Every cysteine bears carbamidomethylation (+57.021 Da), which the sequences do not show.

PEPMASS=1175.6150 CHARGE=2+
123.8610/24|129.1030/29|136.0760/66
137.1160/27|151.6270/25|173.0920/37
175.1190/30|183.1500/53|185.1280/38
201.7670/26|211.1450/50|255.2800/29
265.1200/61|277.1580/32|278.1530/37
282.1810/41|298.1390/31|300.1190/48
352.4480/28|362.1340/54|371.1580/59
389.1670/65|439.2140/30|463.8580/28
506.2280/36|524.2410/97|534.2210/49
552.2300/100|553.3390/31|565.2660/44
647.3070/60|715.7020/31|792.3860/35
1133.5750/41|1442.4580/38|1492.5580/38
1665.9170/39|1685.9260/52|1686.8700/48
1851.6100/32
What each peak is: y2 (278.1530), y5 (565.2660), y7 (792.3860), y16 (1685.9260), b2 (173.0920), b4 (389.1670), b5 (552.2300), y1-H2O (129.1030), b4-H2O (371.1580), b5-H2O (534.2210), b6-H2O (647.3070), internal-PLA (282.1810), imm(Y) (136.0760)
Proposed peptide: ATDTYIPLASALLEVLNSAEMK
Probability: 90%
Mods: none | Mass error: +0.7 ppm | Matched intensity: 39% | Cleavages seen: 7 of 21 | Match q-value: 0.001 | Protein: Ribosome assembly protein Noc2 (NCU02066, Q7SEZ7) | Protein positions: 551-572 | Protein's organism: Neurospora crassa | Residues whose order the peaks leave open: A1-T2, D3-T4, P7-V15, L16-N17, S18-E20, M21-K22

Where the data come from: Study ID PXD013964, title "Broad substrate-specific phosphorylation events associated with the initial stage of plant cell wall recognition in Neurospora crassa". The specimen is from Neurospora crassa. Digestion was done with trypsin. MS/MS acquired on Q Exactive.